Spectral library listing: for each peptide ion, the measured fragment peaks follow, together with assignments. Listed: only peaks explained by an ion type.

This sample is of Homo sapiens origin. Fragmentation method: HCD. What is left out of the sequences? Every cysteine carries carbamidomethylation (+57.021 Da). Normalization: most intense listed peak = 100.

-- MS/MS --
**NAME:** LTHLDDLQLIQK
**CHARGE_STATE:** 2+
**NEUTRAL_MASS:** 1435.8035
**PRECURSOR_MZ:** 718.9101
m/z        RA         annotation
================================
110.072    7          immonium H
129.102    6          y1-H2O
130.087    1          y1-NH3
147.113    7          y1
215.140    1          b2
239.114    1          int TH
242.150    4          int LQ
251.150    5          int HL
257.161    5          y2-H2O
258.145    9          y2-NH3
275.172    16         y2
334.188    7          b3-H2O
352.198    23         b3
388.257    8          y3
437.289    5          a4
465.283    14         b4
501.342    6          y4
525.286    3          b9++
580.309    4          b5
581.827    1          b10++
602.841    2          y10-H2O++
611.844    100        y10++
629.398    4          y5
662.365    15         y11++
695.338    6          b6
709.905    16         prec-H2O++
742.483    7          y6
808.425    5          b7
857.512    5          y7
936.472    9          b8
972.538    30         y8
1049.564   12         b9
1085.625   25         y9
1162.649   13         b10
1222.682   5          y10
1290.711   4          b11
ID confidence: 99%